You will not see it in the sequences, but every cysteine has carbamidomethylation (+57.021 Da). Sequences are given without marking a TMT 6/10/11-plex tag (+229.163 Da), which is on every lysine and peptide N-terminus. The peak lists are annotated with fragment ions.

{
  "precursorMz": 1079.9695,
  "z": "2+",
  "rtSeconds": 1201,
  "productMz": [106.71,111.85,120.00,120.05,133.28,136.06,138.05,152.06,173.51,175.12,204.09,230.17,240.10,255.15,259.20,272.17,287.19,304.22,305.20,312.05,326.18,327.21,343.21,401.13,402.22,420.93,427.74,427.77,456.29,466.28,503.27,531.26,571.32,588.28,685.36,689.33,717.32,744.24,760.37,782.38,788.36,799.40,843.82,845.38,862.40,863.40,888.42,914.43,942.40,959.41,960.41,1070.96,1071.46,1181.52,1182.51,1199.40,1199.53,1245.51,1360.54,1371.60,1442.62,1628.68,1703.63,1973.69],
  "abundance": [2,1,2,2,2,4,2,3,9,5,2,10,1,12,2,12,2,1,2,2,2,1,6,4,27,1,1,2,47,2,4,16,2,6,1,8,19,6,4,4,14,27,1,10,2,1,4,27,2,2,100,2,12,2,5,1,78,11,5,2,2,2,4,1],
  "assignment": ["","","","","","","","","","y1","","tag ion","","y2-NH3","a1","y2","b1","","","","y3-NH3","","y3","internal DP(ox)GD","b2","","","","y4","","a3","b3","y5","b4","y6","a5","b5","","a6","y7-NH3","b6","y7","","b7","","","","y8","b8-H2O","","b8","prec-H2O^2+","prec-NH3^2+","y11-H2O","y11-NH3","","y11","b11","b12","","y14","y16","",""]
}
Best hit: GDEGEAGDP(ox)GDDNNDIAPR
Probability correct: 0.70
Lower-ranked matches: none found
Observed mass: 2157.924 Da

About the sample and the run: The sample is from Homo sapiens. Conditions of this sample: material: pituitary tumour tissue; clinical group: non-functioning pituitary tumour; extract: TiO2 phosphopeptide enrichment; tmt channels: non-invasive/non-recurrent (126), invasive (127, 129), recurrent (130); fraction: bRPLC fraction 6. Protein digestion was performed with trypsin. Note that the data were acquired on LTQ Orbitrap with HCD fragmentation.